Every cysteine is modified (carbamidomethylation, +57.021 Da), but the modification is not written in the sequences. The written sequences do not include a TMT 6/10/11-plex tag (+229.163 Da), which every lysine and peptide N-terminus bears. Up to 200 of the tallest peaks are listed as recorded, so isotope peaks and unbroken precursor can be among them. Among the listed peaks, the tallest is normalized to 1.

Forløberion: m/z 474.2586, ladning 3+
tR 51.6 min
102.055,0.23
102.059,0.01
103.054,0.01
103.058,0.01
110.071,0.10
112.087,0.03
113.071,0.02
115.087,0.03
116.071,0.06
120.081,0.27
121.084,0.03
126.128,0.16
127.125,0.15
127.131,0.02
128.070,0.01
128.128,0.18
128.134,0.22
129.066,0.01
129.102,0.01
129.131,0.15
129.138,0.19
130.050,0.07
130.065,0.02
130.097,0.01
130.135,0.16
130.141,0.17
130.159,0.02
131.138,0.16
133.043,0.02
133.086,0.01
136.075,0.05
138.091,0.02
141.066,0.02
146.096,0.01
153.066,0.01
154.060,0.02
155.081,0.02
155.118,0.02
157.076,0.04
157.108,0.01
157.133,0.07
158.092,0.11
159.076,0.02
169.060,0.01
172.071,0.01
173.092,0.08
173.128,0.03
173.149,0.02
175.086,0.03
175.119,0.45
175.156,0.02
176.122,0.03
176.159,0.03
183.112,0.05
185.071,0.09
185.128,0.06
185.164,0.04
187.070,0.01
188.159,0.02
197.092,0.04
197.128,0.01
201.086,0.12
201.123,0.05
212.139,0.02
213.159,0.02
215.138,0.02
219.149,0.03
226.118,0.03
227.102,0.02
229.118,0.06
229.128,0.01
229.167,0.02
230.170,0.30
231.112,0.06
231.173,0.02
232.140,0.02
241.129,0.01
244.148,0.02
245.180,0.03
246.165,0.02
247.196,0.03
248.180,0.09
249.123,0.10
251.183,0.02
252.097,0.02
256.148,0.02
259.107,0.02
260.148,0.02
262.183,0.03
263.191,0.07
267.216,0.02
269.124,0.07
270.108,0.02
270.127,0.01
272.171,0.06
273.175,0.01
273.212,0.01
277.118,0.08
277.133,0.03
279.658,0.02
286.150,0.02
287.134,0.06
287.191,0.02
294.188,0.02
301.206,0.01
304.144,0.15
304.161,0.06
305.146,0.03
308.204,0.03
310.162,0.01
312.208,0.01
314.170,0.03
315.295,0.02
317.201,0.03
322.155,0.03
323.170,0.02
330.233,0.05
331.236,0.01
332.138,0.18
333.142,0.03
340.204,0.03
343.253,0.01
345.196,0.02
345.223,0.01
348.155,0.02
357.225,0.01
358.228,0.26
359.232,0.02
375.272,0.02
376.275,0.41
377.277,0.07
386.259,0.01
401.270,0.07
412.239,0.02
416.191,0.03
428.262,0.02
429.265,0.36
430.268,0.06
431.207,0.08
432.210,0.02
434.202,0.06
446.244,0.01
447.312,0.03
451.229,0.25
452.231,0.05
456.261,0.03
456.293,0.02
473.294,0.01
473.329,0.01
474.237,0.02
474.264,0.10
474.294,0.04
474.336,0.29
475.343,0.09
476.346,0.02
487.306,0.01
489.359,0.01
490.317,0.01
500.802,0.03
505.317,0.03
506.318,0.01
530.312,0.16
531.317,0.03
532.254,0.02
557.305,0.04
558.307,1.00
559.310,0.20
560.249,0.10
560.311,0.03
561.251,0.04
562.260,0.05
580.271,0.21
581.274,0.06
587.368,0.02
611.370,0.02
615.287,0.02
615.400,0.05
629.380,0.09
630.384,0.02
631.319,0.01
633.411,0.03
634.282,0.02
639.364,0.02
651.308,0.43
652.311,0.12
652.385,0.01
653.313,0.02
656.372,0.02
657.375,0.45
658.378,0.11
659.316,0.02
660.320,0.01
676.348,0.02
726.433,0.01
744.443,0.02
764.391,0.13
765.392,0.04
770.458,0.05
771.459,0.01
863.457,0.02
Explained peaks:
558.31: b3
657.38: b4
175.12: y1
651.31: y5
429.27: b2
230.17: cleaved tag
120.08: F immonium
358.23: b1
451.23: y3
102.06: E immonium
128.13: tag reporter
580.27: y4
559.31: b3 iso1
129.14: tag reporter
128.13: tag reporter
130.14: tag reporter
126.13: tag reporter
131.14: tag reporter
530.31: a3
130.14: tag reporter
129.13: tag reporter
127.13: tag reporter
764.39: y6
652.31: y5 iso1
201.09: int. AE
158.09: y1-17
658.38: b4 iso1
249.12: int. EF-28
629.38: a4
173.09: int. AE-28
277.12: int. EF
401.27: a2
157.13: int. LA-28
287.13: y2-17
185.13: int. LA
434.20: y3-17
304.16: y2
430.27: b2 iso1
229.12: int. EV
581.27: y4 iso1
452.23: y3 iso1
770.46: b5
201.12: int. EV-28
330.23: a1
562.26: y4-18
765.39: y6 iso1
185.16: int. VL-28
112.09: R-17 immonium
531.32: a3 iso1
314.17: int. LAE
226.12: y3^2+
560.31: b3 iso2
176.12: y1 iso1
121.08: F immonium iso1
127.13: tag reporter
359.23: b1 iso1
653.31: y5 iso2
630.38: a4 iso1
259.11: int. EF-18
231.17: cleaved tag iso1
863.46: y7
348.16: int. AEF
213.16: int. VL
286.15: y2-18
639.36: b4-18
634.28: y5-17
412.24: b2-17
771.46: b5 iso1
157.11: y1-18
103.06: E immonium iso1
331.24: a1 iso1
Likeliest peptide: QAEVLAEFER (99%)
Elemental formula: C60[13C]4H102N15[15N]O20
Calculated mass: 1419.7561 Da
Precursor error: -1.5 ppm
Explained intensity: 66%
Protein match: U4/U6 small nuclear ribonucleoprotein Prp4 (Prpf4, Q9DAW6)
Position in protein: 82-91
Order not shown by the fragments: none

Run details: The sample under study is from Mus musculus. The peptides result from digestion with trypsin. Data were collected with HCD fragmentation on Q Exactive Plus.